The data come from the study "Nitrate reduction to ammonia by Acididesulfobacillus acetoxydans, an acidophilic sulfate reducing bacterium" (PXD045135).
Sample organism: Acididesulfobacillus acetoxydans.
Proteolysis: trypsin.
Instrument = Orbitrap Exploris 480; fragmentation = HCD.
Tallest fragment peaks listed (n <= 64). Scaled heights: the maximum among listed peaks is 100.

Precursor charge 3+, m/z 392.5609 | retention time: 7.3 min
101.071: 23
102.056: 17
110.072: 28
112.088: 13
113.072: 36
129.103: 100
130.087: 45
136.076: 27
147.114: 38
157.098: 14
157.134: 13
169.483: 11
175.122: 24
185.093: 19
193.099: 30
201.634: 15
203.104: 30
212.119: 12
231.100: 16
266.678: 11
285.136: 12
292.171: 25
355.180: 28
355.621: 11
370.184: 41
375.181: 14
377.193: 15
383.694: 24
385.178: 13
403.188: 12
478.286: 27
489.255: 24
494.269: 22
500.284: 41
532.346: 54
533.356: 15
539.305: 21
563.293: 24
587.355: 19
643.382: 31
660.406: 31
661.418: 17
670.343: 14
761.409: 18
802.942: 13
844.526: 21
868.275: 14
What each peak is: y1 +K at 147.114, y5 at 532.346, y5^2 at 266.678, y6 +Q at 660.406, y8 +AI at 844.526, b2 +TT at 203.104, b4 +EA at 403.188, y1-H2O at 129.103, y1-NH3 at 130.087, y6-NH3 at 643.382, y9-H2O^2 at 478.286, b2-H2O at 185.093, b4-H2O at 385.178, imm. Q at 101.071, imm. E at 102.056
Leading candidate: TTEAIQSGLKK, 0.99
Modified residues: none; Elemental formula: C50H90N14O18; Monoisotopic mass: 1174.6558 Da; Mass error: +4.3 ppm; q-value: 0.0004; Protein match: ATPase (DEACI_0020, A0A8S0W1J7); Residues: 97-107; Protein's organism: Acididesulfobacillus acetoxydans; Observed mass: 1174.661 Da; Order not shown by the fragments: S7-K10